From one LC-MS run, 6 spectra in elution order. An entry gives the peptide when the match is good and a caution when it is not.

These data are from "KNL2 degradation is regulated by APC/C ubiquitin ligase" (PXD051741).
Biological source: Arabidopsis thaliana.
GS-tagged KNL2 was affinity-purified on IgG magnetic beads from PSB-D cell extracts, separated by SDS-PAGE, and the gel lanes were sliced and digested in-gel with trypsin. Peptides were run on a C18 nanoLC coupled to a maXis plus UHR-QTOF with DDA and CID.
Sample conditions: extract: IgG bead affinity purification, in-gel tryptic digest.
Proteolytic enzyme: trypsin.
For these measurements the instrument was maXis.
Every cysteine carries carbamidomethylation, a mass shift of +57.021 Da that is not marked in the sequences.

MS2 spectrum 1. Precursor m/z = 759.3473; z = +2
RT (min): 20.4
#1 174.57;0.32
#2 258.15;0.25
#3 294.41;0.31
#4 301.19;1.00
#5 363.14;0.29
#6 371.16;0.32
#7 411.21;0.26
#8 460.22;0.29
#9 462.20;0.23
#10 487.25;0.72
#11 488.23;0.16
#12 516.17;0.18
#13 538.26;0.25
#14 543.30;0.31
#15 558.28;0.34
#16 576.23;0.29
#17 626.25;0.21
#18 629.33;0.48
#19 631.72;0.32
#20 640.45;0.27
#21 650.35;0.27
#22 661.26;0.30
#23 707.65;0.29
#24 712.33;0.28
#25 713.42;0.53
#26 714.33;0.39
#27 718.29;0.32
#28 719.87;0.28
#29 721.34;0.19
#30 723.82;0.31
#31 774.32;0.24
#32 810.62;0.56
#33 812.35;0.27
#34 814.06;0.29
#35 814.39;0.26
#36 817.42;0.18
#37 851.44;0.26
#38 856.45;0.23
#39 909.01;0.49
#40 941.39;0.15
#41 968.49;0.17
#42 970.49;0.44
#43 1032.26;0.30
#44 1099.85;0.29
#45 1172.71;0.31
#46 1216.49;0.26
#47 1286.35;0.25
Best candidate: EEM[Oxidation]QQQVAAGEPGK
Match confidence: highly likely, 90%
Formula: C61H100N18O25S
Precursor error: -1.8 ppm
Order not fixed by the main ion series: E1-Q5, Q6-V7, G10-E11, P12-K14
Peak labels:
#1 174.57;0.32 = unknown
#2 258.15;0.25 = unknown
#3 294.41;0.31 = unknown
#4 301.19;1.00 = y3
#5 363.14;0.29 = unknown
#6 371.16;0.32 = unknown
#7 411.21;0.26 = unknown
#8 460.22;0.29 = unknown
#9 462.20;0.23 = unknown
#10 487.25;0.72 = y5
#11 488.23;0.16 = unknown
#12 516.17;0.18 = b4-H2O
#13 538.26;0.25 = unknown
#14 543.30;0.31 = unknown
#15 558.28;0.34 = y6
#16 576.23;0.29 = unknown
#17 626.25;0.21 = unknown
#18 629.33;0.48 = y7
#19 631.72;0.32 = unknown
#20 640.45;0.27 = unknown
#21 650.35;0.27 = unknown
#22 661.26;0.30 = unknown
#23 707.65;0.29 = unknown
#24 712.33;0.28 = unknown
#25 713.42;0.53 = unknown
#26 714.33;0.39 = unknown
#27 718.29;0.32 = unknown
#28 719.87;0.28 = unknown
#29 721.34;0.19 = unknown
#30 723.82;0.31 = unknown
#31 774.32;0.24 = unknown
#32 810.62;0.56 = unknown
#33 812.35;0.27 = unknown
#34 814.06;0.29 = unknown
#35 814.39;0.26 = unknown
#36 817.42;0.18 = unknown
#37 851.44;0.26 = unknown
#38 856.45;0.23 = y9
#39 909.01;0.49 = unknown
#40 941.39;0.15 = unknown
#41 968.49;0.17 = unknown
#42 970.49;0.44 = unknown
#43 1032.26;0.30 = unknown
#44 1099.85;0.29 = unknown
#45 1172.71;0.31 = unknown
#46 1216.49;0.26 = unknown
#47 1286.35;0.25 = unknown

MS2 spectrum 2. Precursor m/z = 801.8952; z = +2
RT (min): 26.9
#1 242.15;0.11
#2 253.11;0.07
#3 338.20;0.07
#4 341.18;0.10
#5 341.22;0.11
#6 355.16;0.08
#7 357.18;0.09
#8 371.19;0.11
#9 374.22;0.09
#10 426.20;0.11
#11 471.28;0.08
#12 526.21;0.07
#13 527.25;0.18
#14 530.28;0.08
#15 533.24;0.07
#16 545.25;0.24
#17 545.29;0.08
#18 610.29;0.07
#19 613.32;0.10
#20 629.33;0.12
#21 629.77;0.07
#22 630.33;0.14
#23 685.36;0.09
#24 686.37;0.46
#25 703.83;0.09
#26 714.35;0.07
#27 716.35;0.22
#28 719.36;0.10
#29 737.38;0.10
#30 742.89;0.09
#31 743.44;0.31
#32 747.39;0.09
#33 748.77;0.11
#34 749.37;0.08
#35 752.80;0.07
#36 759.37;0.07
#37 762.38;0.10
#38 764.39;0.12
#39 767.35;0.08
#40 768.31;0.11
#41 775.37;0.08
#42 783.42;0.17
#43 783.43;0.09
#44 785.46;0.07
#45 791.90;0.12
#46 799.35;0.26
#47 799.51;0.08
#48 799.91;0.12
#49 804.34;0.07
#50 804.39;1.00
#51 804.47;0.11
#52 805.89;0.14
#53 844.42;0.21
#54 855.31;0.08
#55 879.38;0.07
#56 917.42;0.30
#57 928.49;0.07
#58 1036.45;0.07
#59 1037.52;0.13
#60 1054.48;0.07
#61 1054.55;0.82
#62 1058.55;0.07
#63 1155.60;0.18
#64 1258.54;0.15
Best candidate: DTLQSEKDPEDVVK
Match confidence: about even, 60%
Peak labels:
#1 242.15;0.11 = unknown
#2 253.11;0.07 = unknown
#3 338.20;0.07 = unknown
#4 341.18;0.10 = unknown
#5 341.22;0.11 = unknown
#6 355.16;0.08 = unknown
#7 357.18;0.09 = unknown
#8 371.19;0.11 = unknown
#9 374.22;0.09 = unknown
#10 426.20;0.11 = unknown
#11 471.28;0.08 = unknown
#12 526.21;0.07 = unknown
#13 527.25;0.18 = b5-H2O
#14 530.28;0.08 = unknown
#15 533.24;0.07 = unknown
#16 545.25;0.24 = b5
#17 545.29;0.08 = unknown
#18 610.29;0.07 = unknown
#19 613.32;0.10 = unknown
#20 629.33;0.12 = unknown
#21 629.77;0.07 = b11 2+
#22 630.33;0.14 = unknown
#23 685.36;0.09 = unknown
#24 686.37;0.46 = y6
#25 703.83;0.09 = unknown
#26 714.35;0.07 = unknown
#27 716.35;0.22 = unknown
#28 719.36;0.10 = unknown
#29 737.38;0.10 = unknown
#30 742.89;0.09 = unknown
#31 743.44;0.31 = unknown
#32 747.39;0.09 = unknown
#33 748.77;0.11 = unknown
#34 749.37;0.08 = unknown
#35 752.80;0.07 = unknown
#36 759.37;0.07 = unknown
#37 762.38;0.10 = unknown
#38 764.39;0.12 = unknown
#39 767.35;0.08 = unknown
#40 768.31;0.11 = unknown
#41 775.37;0.08 = unknown
#42 783.42;0.17 = unknown
#43 783.43;0.09 = unknown
#44 785.46;0.07 = unknown
#45 791.90;0.12 = unknown
#46 799.35;0.26 = unknown
#47 799.51;0.08 = unknown
#48 799.91;0.12 = unknown
#49 804.34;0.07 = unknown
#50 804.39;1.00 = unknown
#51 804.47;0.11 = unknown
#52 805.89;0.14 = unknown
#53 844.42;0.21 = unknown
#54 855.31;0.08 = unknown
#55 879.38;0.07 = unknown
#56 917.42;0.30 = b8
#57 928.49;0.07 = unknown
#58 1036.45;0.07 = unknown
#59 1037.52;0.13 = unknown
#60 1054.48;0.07 = unknown
#61 1054.55;0.82 = unknown
#62 1058.55;0.07 = unknown
#63 1155.60;0.18 = unknown
#64 1258.54;0.15 = b11

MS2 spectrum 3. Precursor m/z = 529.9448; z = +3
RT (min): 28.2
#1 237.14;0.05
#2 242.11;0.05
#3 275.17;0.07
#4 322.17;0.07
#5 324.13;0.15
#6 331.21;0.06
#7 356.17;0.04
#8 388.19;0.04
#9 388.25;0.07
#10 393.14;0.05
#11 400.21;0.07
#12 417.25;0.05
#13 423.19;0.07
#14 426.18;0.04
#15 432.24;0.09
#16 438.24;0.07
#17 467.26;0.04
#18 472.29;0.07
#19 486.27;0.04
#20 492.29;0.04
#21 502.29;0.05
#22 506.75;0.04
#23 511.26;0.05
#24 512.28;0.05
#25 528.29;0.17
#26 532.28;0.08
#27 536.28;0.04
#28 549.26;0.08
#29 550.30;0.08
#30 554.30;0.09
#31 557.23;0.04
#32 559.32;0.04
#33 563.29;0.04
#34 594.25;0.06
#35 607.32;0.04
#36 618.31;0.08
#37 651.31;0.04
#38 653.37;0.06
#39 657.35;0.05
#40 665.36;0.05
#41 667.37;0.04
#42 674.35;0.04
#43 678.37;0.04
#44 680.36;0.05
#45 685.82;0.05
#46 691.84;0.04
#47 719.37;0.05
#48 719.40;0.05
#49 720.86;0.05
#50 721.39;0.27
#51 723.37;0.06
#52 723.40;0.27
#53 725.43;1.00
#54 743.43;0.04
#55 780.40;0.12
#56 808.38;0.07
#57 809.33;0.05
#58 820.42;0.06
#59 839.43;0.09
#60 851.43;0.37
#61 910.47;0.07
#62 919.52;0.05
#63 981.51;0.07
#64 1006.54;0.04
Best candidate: GEHVLAAAGEVHLER
Match confidence: highly likely, 90%
Formula: C68H110N22O22
Precursor error: -2.5 ppm
Order not fixed by the main ion series: G1-H3, G9-E10, L13-R15
Peak labels:
#1 237.14;0.05 = unknown
#2 242.11;0.05 = unknown
#3 275.17;0.07 = unknown
#4 322.17;0.07 = unknown
#5 324.13;0.15 = b3
#6 331.21;0.06 = unknown
#7 356.17;0.04 = unknown
#8 388.19;0.04 = unknown
#9 388.25;0.07 = unknown
#10 393.14;0.05 = unknown
#11 400.21;0.07 = unknown
#12 417.25;0.05 = y3
#13 423.19;0.07 = b4
#14 426.18;0.04 = unknown
#15 432.24;0.09 = unknown
#16 438.24;0.07 = unknown
#17 467.26;0.04 = unknown
#18 472.29;0.07 = unknown
#19 486.27;0.04 = unknown
#20 492.29;0.04 = unknown
#21 502.29;0.05 = unknown
#22 506.75;0.04 = unknown
#23 511.26;0.05 = unknown
#24 512.28;0.05 = unknown
#25 528.29;0.17 = unknown
#26 532.28;0.08 = unknown
#27 536.28;0.04 = b5
#28 549.26;0.08 = unknown
#29 550.30;0.08 = unknown
#30 554.30;0.09 = y4
#31 557.23;0.04 = unknown
#32 559.32;0.04 = unknown
#33 563.29;0.04 = unknown
#34 594.25;0.06 = unknown
#35 607.32;0.04 = b6
#36 618.31;0.08 = unknown
#37 651.31;0.04 = unknown
#38 653.37;0.06 = y5
#39 657.35;0.05 = unknown
#40 665.36;0.05 = unknown
#41 667.37;0.04 = unknown
#42 674.35;0.04 = unknown
#43 678.37;0.04 = unknown
#44 680.36;0.05 = unknown
#45 685.82;0.05 = unknown
#46 691.84;0.04 = unknown
#47 719.37;0.05 = unknown
#48 719.40;0.05 = unknown
#49 720.86;0.05 = unknown
#50 721.39;0.27 = unknown
#51 723.37;0.06 = unknown
#52 723.40;0.27 = unknown
#53 725.43;1.00 = unknown
#54 743.43;0.04 = unknown
#55 780.40;0.12 = unknown
#56 808.38;0.07 = unknown
#57 809.33;0.05 = unknown
#58 820.42;0.06 = unknown
#59 839.43;0.09 = y7
#60 851.43;0.37 = unknown
#61 910.47;0.07 = y8
#62 919.52;0.05 = unknown
#63 981.51;0.07 = y9
#64 1006.54;0.04 = unknown

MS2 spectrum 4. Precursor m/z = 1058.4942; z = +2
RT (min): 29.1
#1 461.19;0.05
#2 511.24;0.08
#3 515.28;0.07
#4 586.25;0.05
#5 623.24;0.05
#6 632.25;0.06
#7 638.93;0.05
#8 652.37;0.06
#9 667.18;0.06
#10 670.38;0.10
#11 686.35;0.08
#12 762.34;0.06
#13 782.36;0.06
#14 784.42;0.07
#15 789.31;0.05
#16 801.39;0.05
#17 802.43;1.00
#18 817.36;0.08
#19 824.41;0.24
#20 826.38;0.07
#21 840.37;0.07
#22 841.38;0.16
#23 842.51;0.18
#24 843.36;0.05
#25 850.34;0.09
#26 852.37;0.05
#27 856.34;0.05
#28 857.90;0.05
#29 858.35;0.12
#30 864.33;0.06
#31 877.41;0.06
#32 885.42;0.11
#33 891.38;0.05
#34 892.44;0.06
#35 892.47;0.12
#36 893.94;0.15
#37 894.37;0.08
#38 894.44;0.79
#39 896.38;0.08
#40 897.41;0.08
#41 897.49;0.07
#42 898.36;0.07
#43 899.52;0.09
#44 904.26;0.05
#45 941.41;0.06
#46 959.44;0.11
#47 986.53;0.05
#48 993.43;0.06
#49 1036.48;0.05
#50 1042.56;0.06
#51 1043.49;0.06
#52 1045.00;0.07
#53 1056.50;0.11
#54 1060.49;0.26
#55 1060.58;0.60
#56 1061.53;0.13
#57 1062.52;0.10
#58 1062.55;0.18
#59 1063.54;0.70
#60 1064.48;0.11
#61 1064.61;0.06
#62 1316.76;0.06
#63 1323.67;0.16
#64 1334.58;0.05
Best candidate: TPPTNASLDYPSADSEHVSK
Match confidence: highly likely, 90%
Formula: C90H138N24O35
Precursor error: -0.8 ppm
Order not fixed by the main ion series: T1-N5, A6-L8, D9-Y10, S12-D14, S15-K20
Peak labels:
#1 461.19;0.05 = unknown
#2 511.24;0.08 = b5
#3 515.28;0.07 = unknown
#4 586.25;0.05 = unknown
#5 623.24;0.05 = unknown
#6 632.25;0.06 = unknown
#7 638.93;0.05 = unknown
#8 652.37;0.06 = unknown
#9 667.18;0.06 = unknown
#10 670.38;0.10 = unknown
#11 686.35;0.08 = y6
#12 762.34;0.06 = unknown
#13 782.36;0.06 = unknown
#14 784.42;0.07 = unknown
#15 789.31;0.05 = unknown
#16 801.39;0.05 = unknown
#17 802.43;1.00 = unknown
#18 817.36;0.08 = unknown
#19 824.41;0.24 = unknown
#20 826.38;0.07 = unknown
#21 840.37;0.07 = unknown
#22 841.38;0.16 = unknown
#23 842.51;0.18 = unknown
#24 843.36;0.05 = unknown
#25 850.34;0.09 = unknown
#26 852.37;0.05 = unknown
#27 856.34;0.05 = unknown
#28 857.90;0.05 = unknown
#29 858.35;0.12 = unknown
#30 864.33;0.06 = unknown
#31 877.41;0.06 = unknown
#32 885.42;0.11 = unknown
#33 891.38;0.05 = unknown
#34 892.44;0.06 = unknown
#35 892.47;0.12 = unknown
#36 893.94;0.15 = unknown
#37 894.37;0.08 = unknown
#38 894.44;0.79 = unknown
#39 896.38;0.08 = unknown
#40 897.41;0.08 = unknown
#41 897.49;0.07 = unknown
#42 898.36;0.07 = unknown
#43 899.52;0.09 = unknown
#44 904.26;0.05 = unknown
#45 941.41;0.06 = unknown
#46 959.44;0.11 = y9
#47 986.53;0.05 = unknown
#48 993.43;0.06 = unknown
#49 1036.48;0.05 = unknown
#50 1042.56;0.06 = unknown
#51 1043.49;0.06 = unknown
#52 1045.00;0.07 = unknown
#53 1056.50;0.11 = y10
#54 1060.49;0.26 = b10
#55 1060.58;0.60 = unknown
#56 1061.53;0.13 = unknown
#57 1062.52;0.10 = unknown
#58 1062.55;0.18 = unknown
#59 1063.54;0.70 = unknown
#60 1064.48;0.11 = unknown
#61 1064.61;0.06 = unknown
#62 1316.76;0.06 = unknown
#63 1323.67;0.16 = unknown
#64 1334.58;0.05 = y12

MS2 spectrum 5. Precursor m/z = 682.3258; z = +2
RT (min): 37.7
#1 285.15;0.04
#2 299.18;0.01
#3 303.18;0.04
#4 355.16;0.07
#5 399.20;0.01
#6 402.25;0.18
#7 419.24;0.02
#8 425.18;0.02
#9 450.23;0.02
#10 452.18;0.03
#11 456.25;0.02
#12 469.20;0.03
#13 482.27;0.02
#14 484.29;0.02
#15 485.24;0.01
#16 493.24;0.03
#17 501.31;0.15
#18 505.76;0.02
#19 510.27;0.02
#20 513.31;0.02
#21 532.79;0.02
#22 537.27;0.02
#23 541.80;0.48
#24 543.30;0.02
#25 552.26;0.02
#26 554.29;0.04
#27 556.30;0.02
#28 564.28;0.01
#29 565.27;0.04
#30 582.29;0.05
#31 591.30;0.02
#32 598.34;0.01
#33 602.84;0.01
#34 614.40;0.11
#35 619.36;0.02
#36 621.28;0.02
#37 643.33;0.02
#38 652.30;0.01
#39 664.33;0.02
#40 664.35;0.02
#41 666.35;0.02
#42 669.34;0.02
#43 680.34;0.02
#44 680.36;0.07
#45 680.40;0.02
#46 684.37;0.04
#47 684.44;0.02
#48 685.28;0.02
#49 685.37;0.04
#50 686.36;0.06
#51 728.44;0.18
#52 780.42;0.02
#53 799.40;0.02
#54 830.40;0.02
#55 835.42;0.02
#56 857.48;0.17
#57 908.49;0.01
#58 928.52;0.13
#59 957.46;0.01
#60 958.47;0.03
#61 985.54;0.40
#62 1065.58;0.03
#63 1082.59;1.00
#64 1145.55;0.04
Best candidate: AFSTGAWSHPFR
Match confidence: highly likely, 90%
Formula: C64H86N18O16
Precursor error: -7.2 ppm
Order not fixed by the main ion series: A1-F2, S3-T4, G5-W7, P10-R12
Peak labels:
#1 285.15;0.04 = unknown
#2 299.18;0.01 = unknown
#3 303.18;0.04 = unknown
#4 355.16;0.07 = unknown
#5 399.20;0.01 = unknown
#6 402.25;0.18 = unknown
#7 419.24;0.02 = y3
#8 425.18;0.02 = unknown
#9 450.23;0.02 = unknown
#10 452.18;0.03 = unknown
#11 456.25;0.02 = unknown
#12 469.20;0.03 = unknown
#13 482.27;0.02 = unknown
#14 484.29;0.02 = unknown
#15 485.24;0.01 = unknown
#16 493.24;0.03 = unknown
#17 501.31;0.15 = unknown
#18 505.76;0.02 = unknown
#19 510.27;0.02 = unknown
#20 513.31;0.02 = unknown
#21 532.79;0.02 = unknown
#22 537.27;0.02 = unknown
#23 541.80;0.48 = unknown
#24 543.30;0.02 = unknown
#25 552.26;0.02 = unknown
#26 554.29;0.04 = unknown
#27 556.30;0.02 = y4
#28 564.28;0.01 = y10-H2O 2+
#29 565.27;0.04 = unknown
#30 582.29;0.05 = unknown
#31 591.30;0.02 = unknown
#32 598.34;0.01 = unknown
#33 602.84;0.01 = unknown
#34 614.40;0.11 = unknown
#35 619.36;0.02 = unknown
#36 621.28;0.02 = unknown
#37 643.33;0.02 = y5
#38 652.30;0.01 = unknown
#39 664.33;0.02 = unknown
#40 664.35;0.02 = unknown
#41 666.35;0.02 = unknown
#42 669.34;0.02 = unknown
#43 680.34;0.02 = unknown
#44 680.36;0.07 = unknown
#45 680.40;0.02 = unknown
#46 684.37;0.04 = unknown
#47 684.44;0.02 = unknown
#48 685.28;0.02 = unknown
#49 685.37;0.04 = unknown
#50 686.36;0.06 = unknown
#51 728.44;0.18 = unknown
#52 780.42;0.02 = unknown
#53 799.40;0.02 = unknown
#54 830.40;0.02 = unknown
#55 835.42;0.02 = unknown
#56 857.48;0.17 = unknown
#57 908.49;0.01 = unknown
#58 928.52;0.13 = unknown
#59 957.46;0.01 = y8
#60 958.47;0.03 = unknown
#61 985.54;0.40 = unknown
#62 1065.58;0.03 = unknown
#63 1082.59;1.00 = unknown
#64 1145.55;0.04 = y10

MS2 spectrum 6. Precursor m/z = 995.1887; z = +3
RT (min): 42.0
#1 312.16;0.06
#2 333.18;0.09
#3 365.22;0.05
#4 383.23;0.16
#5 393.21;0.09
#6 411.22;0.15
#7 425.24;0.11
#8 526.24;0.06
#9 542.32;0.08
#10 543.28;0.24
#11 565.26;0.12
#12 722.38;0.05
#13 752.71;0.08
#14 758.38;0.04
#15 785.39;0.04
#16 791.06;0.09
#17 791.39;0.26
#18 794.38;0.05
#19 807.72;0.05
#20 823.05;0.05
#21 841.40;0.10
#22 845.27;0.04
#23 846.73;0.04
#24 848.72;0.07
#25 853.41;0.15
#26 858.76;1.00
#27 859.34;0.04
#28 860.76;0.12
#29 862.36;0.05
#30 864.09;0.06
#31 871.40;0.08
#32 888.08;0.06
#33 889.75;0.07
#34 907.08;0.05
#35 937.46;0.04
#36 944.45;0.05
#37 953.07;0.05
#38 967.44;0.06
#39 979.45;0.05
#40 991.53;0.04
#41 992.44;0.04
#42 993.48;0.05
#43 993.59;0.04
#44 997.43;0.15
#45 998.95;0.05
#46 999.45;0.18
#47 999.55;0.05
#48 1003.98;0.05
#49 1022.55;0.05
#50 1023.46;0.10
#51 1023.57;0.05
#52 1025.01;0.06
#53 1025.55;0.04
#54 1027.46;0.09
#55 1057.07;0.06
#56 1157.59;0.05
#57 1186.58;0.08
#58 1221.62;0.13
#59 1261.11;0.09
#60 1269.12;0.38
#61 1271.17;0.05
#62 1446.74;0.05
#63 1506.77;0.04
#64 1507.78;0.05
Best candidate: EVTIVQDSAGQIGESQTKPTSPGVLVTNK
Match confidence: about even, 60%
Peak labels:
#1 312.16;0.06 = b3-H2O
#2 333.18;0.09 = unknown
#3 365.22;0.05 = unknown
#4 383.23;0.16 = unknown
#5 393.21;0.09 = unknown
#6 411.22;0.15 = unknown
#7 425.24;0.11 = b4-H2O
#8 526.24;0.06 = unknown
#9 542.32;0.08 = b5
#10 543.28;0.24 = unknown
#11 565.26;0.12 = unknown
#12 722.38;0.05 = unknown
#13 752.71;0.08 = unknown
#14 758.38;0.04 = unknown
#15 785.39;0.04 = b7
#16 791.06;0.09 = unknown
#17 791.39;0.26 = unknown
#18 794.38;0.05 = unknown
#19 807.72;0.05 = unknown
#20 823.05;0.05 = unknown
#21 841.40;0.10 = unknown
#22 845.27;0.04 = unknown
#23 846.73;0.04 = unknown
#24 848.72;0.07 = unknown
#25 853.41;0.15 = unknown
#26 858.76;1.00 = unknown
#27 859.34;0.04 = unknown
#28 860.76;0.12 = unknown
#29 862.36;0.05 = unknown
#30 864.09;0.06 = unknown
#31 871.40;0.08 = unknown
#32 888.08;0.06 = unknown
#33 889.75;0.07 = unknown
#34 907.08;0.05 = unknown
#35 937.46;0.04 = unknown
#36 944.45;0.05 = unknown
#37 953.07;0.05 = unknown
#38 967.44;0.06 = unknown
#39 979.45;0.05 = unknown
#40 991.53;0.04 = unknown
#41 992.44;0.04 = unknown
#42 993.48;0.05 = unknown
#43 993.59;0.04 = unknown
#44 997.43;0.15 = unknown
#45 998.95;0.05 = unknown
#46 999.45;0.18 = unknown
#47 999.55;0.05 = unknown
#48 1003.98;0.05 = unknown
#49 1022.55;0.05 = unknown
#50 1023.46;0.10 = unknown
#51 1023.57;0.05 = unknown
#52 1025.01;0.06 = unknown
#53 1025.55;0.04 = unknown
#54 1027.46;0.09 = unknown
#55 1057.07;0.06 = unknown
#56 1157.59;0.05 = y23 2+
#57 1186.58;0.08 = unknown
#58 1221.62;0.13 = y24 2+
#59 1261.11;0.09 = unknown
#60 1269.12;0.38 = unknown
#61 1271.17;0.05 = y25 2+
#62 1446.74;0.05 = unknown
#63 1506.77;0.04 = unknown
#64 1507.78;0.05 = unknown